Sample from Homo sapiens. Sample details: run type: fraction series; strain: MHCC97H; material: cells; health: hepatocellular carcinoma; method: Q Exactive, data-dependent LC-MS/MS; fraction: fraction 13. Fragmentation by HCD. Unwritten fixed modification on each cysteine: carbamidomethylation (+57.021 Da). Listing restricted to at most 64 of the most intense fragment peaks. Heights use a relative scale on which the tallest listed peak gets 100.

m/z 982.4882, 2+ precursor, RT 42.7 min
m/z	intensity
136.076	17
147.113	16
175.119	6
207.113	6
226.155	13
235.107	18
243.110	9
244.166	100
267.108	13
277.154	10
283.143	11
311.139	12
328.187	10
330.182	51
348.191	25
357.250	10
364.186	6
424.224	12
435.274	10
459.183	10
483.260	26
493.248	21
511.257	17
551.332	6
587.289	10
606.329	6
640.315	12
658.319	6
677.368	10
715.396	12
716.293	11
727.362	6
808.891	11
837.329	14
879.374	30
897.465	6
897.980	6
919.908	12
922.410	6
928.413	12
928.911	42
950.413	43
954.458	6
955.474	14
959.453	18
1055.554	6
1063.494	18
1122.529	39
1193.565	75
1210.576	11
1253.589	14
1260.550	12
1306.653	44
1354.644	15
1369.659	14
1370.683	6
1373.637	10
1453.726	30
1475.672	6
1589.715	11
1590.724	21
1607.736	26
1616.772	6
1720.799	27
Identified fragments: y2 = 244.166 | y10 = 1193.565 | b3-H2O = 330.182 | y11 = 1306.653 | y9 = 1122.529 | y12 = 1453.726 | b14 = 1720.799 | b13 = 1607.736 | a4 = 483.260 | b3 = 348.191 | b4-H2O = 493.248 | b13-NH3 = 1590.724 | b2 = 235.107 | y8 = 959.453 | imm Y = 136.076 | b4 = 511.257 | y1 = 147.113 | y2-H2O = 226.155 | int YF = 311.139 | y6 = 715.396 | int LYF = 424.224 | b5-H2O = 640.315 | b13-H2O = 1589.715 | int YF-CO = 283.143 | y13^2 = 808.891 | y3 = 357.250 | int LY = 277.154 | a2 = 207.113 | int SLY = 364.186 | b5 = 658.319 | b12-NH3 = 1475.672 | y13 = 1616.772 | y12^2 = 727.362
Suggested sequence: FSLYFLAYEDKN[Deamidated]DIPK
Est. probability: 99%
Alternative assignments: none found
Formula: C94H134N18O28 | Calculated monoisotopic mass: 1962.9615 Da | Intensity explained: 65% | From protein: Lactoylglutathione lyase (GLO1, Q04760) | Protein positions: 68-83 | Taxon: Homo sapiens | Precursor neutral mass: 1962.962 Da